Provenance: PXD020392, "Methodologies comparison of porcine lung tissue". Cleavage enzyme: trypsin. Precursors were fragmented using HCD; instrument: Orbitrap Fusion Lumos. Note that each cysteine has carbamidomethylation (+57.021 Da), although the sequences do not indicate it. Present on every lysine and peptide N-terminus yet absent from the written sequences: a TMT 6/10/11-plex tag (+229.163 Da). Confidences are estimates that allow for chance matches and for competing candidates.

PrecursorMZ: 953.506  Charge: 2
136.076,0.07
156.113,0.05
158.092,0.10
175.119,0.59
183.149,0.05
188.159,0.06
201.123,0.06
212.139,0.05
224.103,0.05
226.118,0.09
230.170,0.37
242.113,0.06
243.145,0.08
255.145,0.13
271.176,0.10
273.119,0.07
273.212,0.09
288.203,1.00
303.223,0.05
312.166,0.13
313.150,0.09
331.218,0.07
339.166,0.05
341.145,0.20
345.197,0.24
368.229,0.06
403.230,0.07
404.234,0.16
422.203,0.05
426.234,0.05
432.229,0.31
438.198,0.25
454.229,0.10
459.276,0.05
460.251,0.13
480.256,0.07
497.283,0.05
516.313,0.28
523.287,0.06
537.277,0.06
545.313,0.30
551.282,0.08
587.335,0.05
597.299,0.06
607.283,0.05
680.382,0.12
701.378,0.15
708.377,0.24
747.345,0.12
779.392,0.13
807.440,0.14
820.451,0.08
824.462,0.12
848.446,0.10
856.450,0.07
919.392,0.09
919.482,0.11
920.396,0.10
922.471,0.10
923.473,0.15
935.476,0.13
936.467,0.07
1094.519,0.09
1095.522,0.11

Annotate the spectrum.
136.076 immonium Y | 158.092 y1-NH3 | 175.119 y1 | 224.103 PGS-H2O internal | 230.170 cleaved tag | 242.113 PGS internal | 271.176 y2-NH3 | 288.203 y2 | 303.223 a1 | 331.218 b1 | 339.166 PPGS internal | 368.229 y3-NH3 | 459.276 b2 | 587.335 b4 | 701.378 b5 | 779.392 y15-H2O^2+ | 807.440 y8-NH3 | 820.451 a6 | 824.462 y8 | 848.446 b6 | 919.482 b7

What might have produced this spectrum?
TQGANFAYPPGSTPIR
Estimated confidence: secure
Apparently also in the isolation window: DSLYVDGDCTM[+15.9949]DIR, 2+, precursor 952.93. Ions: 403.230 y3 | 432.229 b2 | 545.313 b3 | 708.377 b4 | 922.471 b6 | 1094.519 b8